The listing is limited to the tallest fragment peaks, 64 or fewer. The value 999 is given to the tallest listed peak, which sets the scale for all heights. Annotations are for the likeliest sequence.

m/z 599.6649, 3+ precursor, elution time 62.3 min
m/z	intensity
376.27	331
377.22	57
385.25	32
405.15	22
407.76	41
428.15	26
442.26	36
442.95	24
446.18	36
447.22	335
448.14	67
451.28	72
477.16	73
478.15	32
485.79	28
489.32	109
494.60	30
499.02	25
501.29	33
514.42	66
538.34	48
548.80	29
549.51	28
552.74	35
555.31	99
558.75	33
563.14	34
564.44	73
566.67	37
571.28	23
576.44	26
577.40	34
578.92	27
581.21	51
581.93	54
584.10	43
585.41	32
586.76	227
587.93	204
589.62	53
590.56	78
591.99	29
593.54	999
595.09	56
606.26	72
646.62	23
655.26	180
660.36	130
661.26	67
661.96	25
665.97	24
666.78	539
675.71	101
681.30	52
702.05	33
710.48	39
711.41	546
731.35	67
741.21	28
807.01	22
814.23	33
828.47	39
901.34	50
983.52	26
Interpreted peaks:
y1 +K[+229.1629] 376.27
y2 +A 447.22
b10 2+ 675.71
b11 2+ +A 711.41
b3-H2O 555.31
b10-H2O 2+ 666.78
y1 iso1 377.22
y2 iso1 448.14
First choice: [+229.1629]-EDVQSLSQSFAK[+229.1629] - high
Modified residues: a TMT 6/10/11-plex tag on the N-terminus and a TMT 6/10/11-plex tag on K12
Theoretical neutral mass: 1795.9722 Da
Precursor mass error: +0.4 ppm
Share of listed intensity explained: 35%
Backbone bonds with an ion: 2 of 11
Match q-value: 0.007

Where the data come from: The sample was sourced from Mus musculus. Digestion enzyme: trypsin. Fragmentation by CID. Fragments were measured at unit resolution, so match them within 0.5 m/z.